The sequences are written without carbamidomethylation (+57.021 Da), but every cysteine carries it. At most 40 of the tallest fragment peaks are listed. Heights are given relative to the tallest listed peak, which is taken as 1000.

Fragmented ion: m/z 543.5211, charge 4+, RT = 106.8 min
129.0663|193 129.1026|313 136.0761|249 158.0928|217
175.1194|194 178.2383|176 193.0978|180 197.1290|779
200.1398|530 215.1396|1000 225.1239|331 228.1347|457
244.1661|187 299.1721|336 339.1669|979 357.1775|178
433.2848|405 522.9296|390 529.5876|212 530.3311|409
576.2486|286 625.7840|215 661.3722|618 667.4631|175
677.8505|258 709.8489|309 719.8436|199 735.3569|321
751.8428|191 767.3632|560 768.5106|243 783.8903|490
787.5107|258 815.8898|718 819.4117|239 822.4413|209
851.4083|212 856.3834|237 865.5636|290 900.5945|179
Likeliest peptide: EINLAPDSSSVVVSGLM[Oxidation]VATK and a calcium ion in place of two protons (+37.947 Da), position not fixed by the fragments
Assignment confidence: low, 40%
Also possible: other (low, 60%)
What each peak is:
y(1)-H2O: 129.1026
a(2): 215.1396
b(2)-H2O: 225.1239
int(NLA): 299.1721
b(3)-H2O: 339.1669
b(3): 357.1775
y(15) 2+: 767.3632
y(16)-CH4SO 2+: 783.8903
y(16) 2+: 815.8898
y(17)-CH4SO 2+: 819.4117
y(8): 822.4413
y(17) 2+: 851.4083

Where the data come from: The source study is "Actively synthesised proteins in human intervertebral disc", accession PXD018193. Species sampled: Homo sapiens. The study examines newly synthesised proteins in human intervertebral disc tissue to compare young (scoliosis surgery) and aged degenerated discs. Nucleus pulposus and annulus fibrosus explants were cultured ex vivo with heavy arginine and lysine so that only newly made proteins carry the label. Sample conditions: material: nucleus pulposus; treatment: ex vivo explant culture with heavy arginine and lysine in hypoxia (1% oxygen); time: 7 days; medium: arginine- and lysine-free alpha-MEM with 10% dialysed FBS, Arg6 and Lys4. Enzyme used for proteolysis: trypsin. Run on Orbitrap Fusion Lumos, fragmented with HCD.